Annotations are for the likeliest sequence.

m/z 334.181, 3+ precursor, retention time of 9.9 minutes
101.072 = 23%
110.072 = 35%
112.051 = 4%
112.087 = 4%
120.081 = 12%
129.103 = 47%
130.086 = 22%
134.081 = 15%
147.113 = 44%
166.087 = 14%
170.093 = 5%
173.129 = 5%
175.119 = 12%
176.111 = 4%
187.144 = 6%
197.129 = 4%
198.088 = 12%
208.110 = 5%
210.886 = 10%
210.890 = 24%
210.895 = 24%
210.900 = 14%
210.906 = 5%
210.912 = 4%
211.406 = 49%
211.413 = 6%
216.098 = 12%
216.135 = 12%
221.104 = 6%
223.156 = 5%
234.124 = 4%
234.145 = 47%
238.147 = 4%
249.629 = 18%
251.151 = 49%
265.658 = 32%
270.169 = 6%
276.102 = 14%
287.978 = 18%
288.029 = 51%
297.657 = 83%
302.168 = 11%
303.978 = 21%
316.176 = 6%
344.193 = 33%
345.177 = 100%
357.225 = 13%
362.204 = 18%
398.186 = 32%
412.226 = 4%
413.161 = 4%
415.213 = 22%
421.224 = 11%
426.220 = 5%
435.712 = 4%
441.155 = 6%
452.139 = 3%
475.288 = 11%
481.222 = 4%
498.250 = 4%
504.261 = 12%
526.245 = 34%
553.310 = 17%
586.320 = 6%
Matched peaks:
  101.072 Q immonium
  110.072 H immonium
  129.103 y1-H2O
  130.086 y1-NH3
  147.113 y1
  216.135 y2-H2O
  223.156 a2
  234.145 y2
  238.147 y4++
  251.151 b2
  344.193 y3-H2O
  345.177 y3-NH3
  362.204 y3
  398.186 b3
  413.161 internal HM[Oxidation]Q
  435.712 y7-NH3++
  475.288 y4
  498.250 a4
  526.245 b4
  586.320 y5-NH3
Proposed sequence: LHM[Oxidation]QLQSK, near certain
Mods: oxidation on M3
Share of listed intensity explained: 46%
Bonds covered: 6 of 7
Protein: Beta-soluble NSF attachment protein (Napb, P28663)
Location: 71-78
Species: Mus musculus
Neutral mass: 999.521 Da

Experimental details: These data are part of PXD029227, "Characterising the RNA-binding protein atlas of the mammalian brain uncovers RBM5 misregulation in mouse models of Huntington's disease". Derived from Mus musculus. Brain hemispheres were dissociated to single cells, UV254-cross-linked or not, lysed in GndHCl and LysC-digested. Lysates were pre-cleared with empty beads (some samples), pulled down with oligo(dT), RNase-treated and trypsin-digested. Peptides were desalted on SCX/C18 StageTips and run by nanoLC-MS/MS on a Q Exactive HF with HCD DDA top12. For digestion, trypsin was used. These are HCD spectra.